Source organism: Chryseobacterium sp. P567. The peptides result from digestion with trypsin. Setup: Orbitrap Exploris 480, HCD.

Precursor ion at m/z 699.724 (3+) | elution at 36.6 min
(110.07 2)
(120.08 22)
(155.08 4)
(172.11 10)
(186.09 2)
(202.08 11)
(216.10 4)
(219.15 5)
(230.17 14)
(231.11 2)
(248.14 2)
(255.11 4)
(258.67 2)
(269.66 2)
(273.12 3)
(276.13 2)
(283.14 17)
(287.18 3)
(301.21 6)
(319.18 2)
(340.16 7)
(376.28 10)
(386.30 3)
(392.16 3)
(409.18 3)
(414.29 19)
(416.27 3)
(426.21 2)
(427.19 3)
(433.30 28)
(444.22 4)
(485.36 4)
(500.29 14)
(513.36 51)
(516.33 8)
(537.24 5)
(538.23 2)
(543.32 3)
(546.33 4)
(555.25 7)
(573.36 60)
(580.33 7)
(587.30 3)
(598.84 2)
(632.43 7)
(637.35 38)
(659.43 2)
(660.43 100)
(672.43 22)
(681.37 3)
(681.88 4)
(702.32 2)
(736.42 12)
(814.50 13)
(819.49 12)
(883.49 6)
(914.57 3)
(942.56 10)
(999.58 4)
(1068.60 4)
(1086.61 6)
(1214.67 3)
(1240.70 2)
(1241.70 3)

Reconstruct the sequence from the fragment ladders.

The precursor's neutral mass is 2096.150 Da, given m/z 699.724 and charge 3+.

y series (read from the C-terminus; start 19.018, water plus a proton):
y1 376.28: +357.26 = K(+229.16)
y2 433.30: +57.02 = G
y3 580.33: +147.03 = M(+15.99)
y4 637.35: +57.02 = G
y5 736.42: +99.07 = V
y6 883.49: +147.07 = F
Going from the last y ion to the whole peptide (MH+): 1213.67 = an unassigned stretch

With a proton (1.007) as the starting point, the b ladder from the N-terminus reads:
b1 301.21: +300.20 = A with the terminal +229.16
b2 414.29: +113.08 = L/I
b3 513.36: +99.07 = V
b4 660.43: +147.07 = F
b6 814.50: +154.07 = perhaps G + P (order unknown)
b7 942.56: +128.06 = Q
b8 999.58: +57.02 = G
b9 1086.61: +87.03 = S
b10 1214.67: +128.06 = Q

These steps get as far as (+229.16)-ALVF<154.07>QGSQFVGM(+15.99)GK(+229.16), leaving the gaps open. L is written for L/I.

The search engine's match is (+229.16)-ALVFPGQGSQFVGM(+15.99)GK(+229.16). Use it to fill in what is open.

PG weighs 154.074, for the gap of 154.07.
Whole peptide: calculated 2096.149 Da, measured 2096.150.

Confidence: 99%
Fragment annotation: y1 376.28; y2 433.30; y3 580.33; y4 637.35; y4^2 319.18; y5 736.42; y6 883.49; b1 301.21; b2 414.29; b3 513.36; b4 660.43; b6 814.50; b7 942.56; b8 999.58; b9 1086.61; b10 1214.67; y2-17 416.27; y3-64 516.33; y4-64 573.36; y4-64^2 287.18; y5-64 672.43; y6-64 819.49; b9-18 1068.60; a2 386.30; a3 485.36; a4 632.43; a7 914.57; internal-PG 155.08; internal-GQ 186.09; internal-SQ 216.10; internal-QF-28 248.14; internal-QGS-18 255.11; internal-QGS 273.12; internal-QF 276.13; internal-PGQ 283.14; internal-PGQG 340.16; internal-PGQGS 427.19; internal-PGQGSQ 555.25; F immonium 120.08; whole tag 230.17